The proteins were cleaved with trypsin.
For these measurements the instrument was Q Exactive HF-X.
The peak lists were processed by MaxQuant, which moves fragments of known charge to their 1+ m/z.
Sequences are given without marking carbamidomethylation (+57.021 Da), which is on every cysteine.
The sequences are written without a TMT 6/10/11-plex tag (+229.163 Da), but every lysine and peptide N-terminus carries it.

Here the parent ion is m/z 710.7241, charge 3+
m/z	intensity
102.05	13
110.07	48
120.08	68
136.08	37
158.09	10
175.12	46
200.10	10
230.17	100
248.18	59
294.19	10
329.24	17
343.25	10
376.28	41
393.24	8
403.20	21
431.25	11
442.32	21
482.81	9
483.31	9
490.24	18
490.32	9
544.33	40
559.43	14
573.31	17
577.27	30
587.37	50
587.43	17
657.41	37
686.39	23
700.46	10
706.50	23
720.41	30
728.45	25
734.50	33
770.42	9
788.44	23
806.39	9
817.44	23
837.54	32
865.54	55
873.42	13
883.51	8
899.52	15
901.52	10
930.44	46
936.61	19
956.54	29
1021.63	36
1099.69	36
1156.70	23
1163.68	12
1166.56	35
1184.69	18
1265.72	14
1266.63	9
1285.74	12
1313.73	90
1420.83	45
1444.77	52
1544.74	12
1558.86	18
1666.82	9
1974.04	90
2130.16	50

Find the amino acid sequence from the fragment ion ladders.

Precursor m/z = 710.7241, charge = 3+, neutral mass = 2129.150 Da.

y series from the C-terminal end, starting value H2O + H+ (19.018):
y1 175.12: +156.10 = R
y? 573.31: +398.19 = an unassigned stretch
y? 686.39: +113.08 = L/I
y? 817.44: +131.05 = M
y? 1166.56: +349.12 = an unassigned stretch
MH+ exceeds the last y ion by 963.60, corresponding to an unassigned stretch

The b-ion series, read from the N-terminus, with a start of 1.007 (one proton):
b1 587.43: +586.42 = K(+229.16) with the terminal +229.16
b2 734.50: +147.07 = F
b3 865.54: +131.04 = M
b? 1021.63: +156.09 = a gap consistent with R, or G + V
b? 1184.69: +163.06 = Y
b? 1313.73: +129.04 = E
b? 1444.77: +131.04 = M

Between the cleavages of b 865.54 and y 1166.56, by the precursor mass: 99.07 = V
Between the cleavages of b 1021.63 and y 1166.56, by the precursor mass: 57.02 = G

Result: KFMVGYEML[gap 398.19]R, incomplete where a mass is shown. Read L as L or I.

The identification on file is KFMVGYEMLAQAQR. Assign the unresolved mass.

398.19 Da is AQAQ, whose residues add up to 398.191.
Total: 2129.153 Da calculated, 2129.150 Da from the precursor.

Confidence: very strong
Annotated peaks: 175.12 is y_1; 573.31 is y_5; 686.39 is y_6; 817.44 is y_7; 1166.56 is y_10; 587.43 is b_1; 734.50 is b_2; 865.54 is b_3; 482.81 is b_4++; 1021.63 is b_5; 1184.69 is b_6; 1313.73 is b_7; 1444.77 is b_8; 158.09 is y_1-NH3; 770.42 is b_9-H2O++; 559.43 is a_1; 706.50 is a_2; 837.54 is a_3; 1156.70 is a_6; 1285.74 is a_7; 2130.16 is precursor; 102.05 is imm(E); 120.08 is imm(F); 136.08 is imm(Y); 230.17 is intact tag; 483.31 is b_4++ iso1